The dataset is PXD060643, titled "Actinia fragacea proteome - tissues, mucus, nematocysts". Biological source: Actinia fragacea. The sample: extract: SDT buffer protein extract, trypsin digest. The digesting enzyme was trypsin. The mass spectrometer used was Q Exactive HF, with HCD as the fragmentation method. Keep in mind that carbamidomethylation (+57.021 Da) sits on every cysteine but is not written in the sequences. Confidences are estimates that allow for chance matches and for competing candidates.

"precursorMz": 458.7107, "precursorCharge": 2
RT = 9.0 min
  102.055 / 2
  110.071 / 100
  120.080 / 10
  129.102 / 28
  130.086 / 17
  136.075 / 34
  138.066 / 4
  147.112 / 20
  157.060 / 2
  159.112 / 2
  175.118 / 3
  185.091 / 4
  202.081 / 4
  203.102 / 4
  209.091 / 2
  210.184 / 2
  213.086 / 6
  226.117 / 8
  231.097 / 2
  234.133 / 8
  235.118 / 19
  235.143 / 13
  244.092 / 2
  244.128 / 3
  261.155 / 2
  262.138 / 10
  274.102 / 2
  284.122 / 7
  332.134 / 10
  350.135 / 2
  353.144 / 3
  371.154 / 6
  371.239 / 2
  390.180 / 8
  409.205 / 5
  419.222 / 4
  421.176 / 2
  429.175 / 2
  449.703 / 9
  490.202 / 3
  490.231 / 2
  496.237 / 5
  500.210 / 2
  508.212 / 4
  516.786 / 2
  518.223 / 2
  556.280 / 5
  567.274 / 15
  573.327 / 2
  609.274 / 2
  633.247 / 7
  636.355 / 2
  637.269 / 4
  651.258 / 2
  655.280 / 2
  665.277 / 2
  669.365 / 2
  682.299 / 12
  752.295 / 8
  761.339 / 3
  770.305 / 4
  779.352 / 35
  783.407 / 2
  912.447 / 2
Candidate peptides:
1. HPDASFDK: 99%
PTMs: none | Molecular formula: C40H57N11O14 | Theoretical neutral mass: 915.4086 Da | Mass error: -2.0 ppm | Protein: Cytochrome c oxidase subunit NDUFA4-like (LOC116300047, A0A6P8I9G1) | Measured neutral mass: 915.407 Da | Cleavage: one end was not made by the enzyme
Explained peaks:
147.112 → y1
262.138 → y2
409.205 → y3
496.237 → y4
567.274 → y5
682.299 → y6
779.352 → y7
390.180 → y7^2
235.118 → b2
421.176 → b4
508.212 → b5
655.280 → b6
770.305 → b7
129.102 → y1-H2O
130.086 → y1-NH3
244.128 → y2-H2O
665.277 → y6-NH3
761.339 → y7-H2O
332.134 → b3-H2O
490.202 → b5-H2O
637.269 → b6-H2O
752.295 → b7-H2O
449.703 → precursor-H2O^2
185.091 → int PD-CO
213.086 → int PD
274.102 → int DAS
284.122 → int PDA
350.135 → int SFD
371.154 → int PDAS
518.223 → int PDASF
633.247 → int PDASFD
110.071 → H immonium
120.080 → F immonium